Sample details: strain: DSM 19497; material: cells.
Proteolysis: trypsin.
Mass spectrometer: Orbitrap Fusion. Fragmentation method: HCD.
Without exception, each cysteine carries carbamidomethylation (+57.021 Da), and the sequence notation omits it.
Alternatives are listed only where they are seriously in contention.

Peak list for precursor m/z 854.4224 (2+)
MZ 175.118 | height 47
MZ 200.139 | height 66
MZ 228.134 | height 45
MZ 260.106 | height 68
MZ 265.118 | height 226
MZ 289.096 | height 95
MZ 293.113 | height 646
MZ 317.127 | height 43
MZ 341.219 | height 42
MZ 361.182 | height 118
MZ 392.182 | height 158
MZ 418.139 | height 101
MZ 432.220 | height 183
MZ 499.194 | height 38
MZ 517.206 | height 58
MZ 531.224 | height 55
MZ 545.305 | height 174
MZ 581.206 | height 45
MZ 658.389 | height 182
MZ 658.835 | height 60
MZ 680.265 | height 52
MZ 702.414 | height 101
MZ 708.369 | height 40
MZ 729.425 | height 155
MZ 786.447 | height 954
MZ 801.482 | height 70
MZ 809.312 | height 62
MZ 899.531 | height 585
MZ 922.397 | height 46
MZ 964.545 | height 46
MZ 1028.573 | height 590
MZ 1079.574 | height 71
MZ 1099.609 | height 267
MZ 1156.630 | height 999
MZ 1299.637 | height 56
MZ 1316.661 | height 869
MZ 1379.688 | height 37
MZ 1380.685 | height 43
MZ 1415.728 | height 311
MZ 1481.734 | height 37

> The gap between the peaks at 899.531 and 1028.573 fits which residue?
They sit 129.042 apart, and that matches glutamate (E) (residue mass 129.043).

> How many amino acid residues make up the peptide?
16 residues.

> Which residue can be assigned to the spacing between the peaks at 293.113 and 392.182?
Spacing 99.069 -> valine (V), residue mass 99.068.

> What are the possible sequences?
  YQ(deam)VCGAELGALLAGER (firm)

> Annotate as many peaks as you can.
175.118 y_1
260.106 int. VC
265.118 a_2
289.096 int. CGA
293.113 b_2
317.127 int. VCG
361.182 y_3
392.182 b_3
418.139 int. CGAE
432.220 y_4
545.305 y_5
658.389 y_6
658.835 y_13²⁺
680.265 b_6
708.369 y_14²⁺
729.425 y_7
786.447 y_8
809.312 b_7
899.531 y_9
922.397 b_8
1028.573 y_10
1099.609 y_11
1156.630 y_12
1299.637 y_13-NH3
1316.661 y_13
1415.728 y_14

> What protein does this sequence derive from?
Ribonuclease D (rnd, A0A0D8FRB8), residues 391 to 406.